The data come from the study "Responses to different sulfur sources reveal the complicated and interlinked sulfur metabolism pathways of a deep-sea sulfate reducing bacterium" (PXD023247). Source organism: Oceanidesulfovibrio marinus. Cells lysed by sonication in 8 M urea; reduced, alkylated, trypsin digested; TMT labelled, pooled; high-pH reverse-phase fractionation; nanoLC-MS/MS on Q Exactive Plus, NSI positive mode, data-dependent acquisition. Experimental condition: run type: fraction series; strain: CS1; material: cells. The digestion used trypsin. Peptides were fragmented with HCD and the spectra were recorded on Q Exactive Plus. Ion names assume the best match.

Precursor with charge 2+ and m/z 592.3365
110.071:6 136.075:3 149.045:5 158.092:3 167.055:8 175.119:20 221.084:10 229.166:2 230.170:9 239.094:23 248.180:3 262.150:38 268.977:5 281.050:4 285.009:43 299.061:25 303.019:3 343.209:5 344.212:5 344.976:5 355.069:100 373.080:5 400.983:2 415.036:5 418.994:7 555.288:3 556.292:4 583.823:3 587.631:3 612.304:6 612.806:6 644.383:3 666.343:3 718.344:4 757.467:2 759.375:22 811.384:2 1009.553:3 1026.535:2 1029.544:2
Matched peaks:
175.12 y1 +R
644.38 b4
757.47 b5 +I
1009.55 b7 +HD
158.09 y1-NH3
583.82 precursor-NH3++
110.07 H immonium
230.17 tag ion
Call: (tmt)-TLEAIHDR
Conf.: 50%
Observed mass: 1182.658 Da